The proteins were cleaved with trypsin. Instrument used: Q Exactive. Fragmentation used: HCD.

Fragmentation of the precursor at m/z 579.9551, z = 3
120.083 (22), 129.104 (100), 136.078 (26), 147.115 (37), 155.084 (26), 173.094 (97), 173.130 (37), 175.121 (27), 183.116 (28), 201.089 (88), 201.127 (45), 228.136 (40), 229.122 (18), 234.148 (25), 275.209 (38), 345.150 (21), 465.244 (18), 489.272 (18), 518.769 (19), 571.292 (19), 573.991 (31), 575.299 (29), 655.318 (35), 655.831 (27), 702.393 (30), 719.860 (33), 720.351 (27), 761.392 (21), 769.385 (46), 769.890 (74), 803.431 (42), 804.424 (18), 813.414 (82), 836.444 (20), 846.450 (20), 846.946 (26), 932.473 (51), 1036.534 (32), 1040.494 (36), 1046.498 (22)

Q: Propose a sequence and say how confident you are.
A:
1. AEVEC[+57.0215]LAESHQHLSK | 0.99

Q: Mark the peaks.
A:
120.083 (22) none, 129.104 (100) y1-H2O, 136.078 (26) none, 147.115 (37) y1, 155.084 (26) none, 173.094 (97) a2, 173.130 (37) none, 175.121 (27) none, 183.116 (28) none, 201.089 (88) b2, 201.127 (45) none, 228.136 (40) none, 229.122 (18) none, 234.148 (25) y2, 275.209 (38) none, 345.150 (21) none, 465.244 (18) none, 489.272 (18) none, 518.769 (19) y9^2+, 571.292 (19) none, 573.991 (31) none, 575.299 (29) none, 655.318 (35) y11^2+, 655.831 (27) none, 702.393 (30) none, 719.860 (33) y12^2+, 720.351 (27) none, 761.392 (21) none, 769.385 (46) y13^2+, 769.890 (74) y13^2+ 13C, 803.431 (42) none, 804.424 (18) none, 813.414 (82) none, 836.444 (20) y7, 846.450 (20) none, 846.946 (26) none, 932.473 (51) none, 1036.534 (32) y9, 1040.494 (36) none, 1046.498 (22) none